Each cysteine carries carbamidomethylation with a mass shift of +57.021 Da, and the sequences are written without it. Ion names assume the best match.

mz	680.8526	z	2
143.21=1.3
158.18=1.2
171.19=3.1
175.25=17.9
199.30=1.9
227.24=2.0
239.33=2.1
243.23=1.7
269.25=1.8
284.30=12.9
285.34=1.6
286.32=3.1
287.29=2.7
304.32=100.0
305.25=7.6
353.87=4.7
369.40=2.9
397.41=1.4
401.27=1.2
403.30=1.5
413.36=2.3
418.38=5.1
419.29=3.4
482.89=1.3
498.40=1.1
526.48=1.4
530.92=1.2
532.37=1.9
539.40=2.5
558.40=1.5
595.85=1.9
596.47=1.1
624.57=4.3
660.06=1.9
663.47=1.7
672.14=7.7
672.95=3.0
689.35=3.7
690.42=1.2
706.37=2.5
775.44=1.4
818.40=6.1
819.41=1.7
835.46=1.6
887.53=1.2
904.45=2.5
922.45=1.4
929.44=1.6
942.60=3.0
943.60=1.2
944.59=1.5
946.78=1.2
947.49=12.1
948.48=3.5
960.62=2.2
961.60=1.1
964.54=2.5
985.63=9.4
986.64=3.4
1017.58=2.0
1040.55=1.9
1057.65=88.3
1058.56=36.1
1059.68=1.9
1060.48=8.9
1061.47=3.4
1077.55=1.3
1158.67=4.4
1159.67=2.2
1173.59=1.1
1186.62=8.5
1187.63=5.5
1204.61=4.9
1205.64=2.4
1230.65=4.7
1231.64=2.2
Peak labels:
- 171.19: b2
- 175.25: y1
- 284.30: b3
- 286.32: y2-H2O
- 304.32: y2
- 353.87: y5++
- 369.40: a4
- 418.38: y6++
- 419.29: y3
- 539.40: y8++
- 624.57: y10++
- 672.14: precursor-H2O++
- 689.35: y5-NH3
- 690.42: y5-NH3 M+1
- 706.37: y5
- 818.40: y6-NH3
- 819.41: y6-NH3 M+1
- 942.60: b8
- 943.60: b8 M+1
- 947.49: y7-NH3
- 948.48: y7-NH3 M+1
- 964.54: y7
- 1057.65: b9
- 1058.56: b9 M+1
- 1060.48: y8-NH3
- 1061.47: y8-NH3 M+1
- 1158.67: a10
- 1186.62: b10
- 1187.63: b10 M+1
- 1230.65: y10-NH3
- 1231.64: y10-NH3 M+1
Call: LGLLEEMRDER
Confidence: 99%
Modifications: none | Bond coverage: 9 of 10 | Specificity: one end was not made by the enzyme

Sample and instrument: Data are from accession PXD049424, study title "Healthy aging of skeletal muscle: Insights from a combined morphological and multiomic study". organism=Homo sapiens. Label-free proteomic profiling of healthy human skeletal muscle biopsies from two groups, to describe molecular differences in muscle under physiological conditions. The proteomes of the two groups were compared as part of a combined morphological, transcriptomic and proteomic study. The sample: material: skeletal muscle biopsy; clinical group: healthy (no neuromuscular disorder); extract: whole tissue protein lysate, tryptic digest. Enzyme used for proteolysis: trypsin. Spectra from Orbitrap Fusion Lumos, fragmentation method HCD. Fragment masses are of low resolution, good to about 0.5 m/z.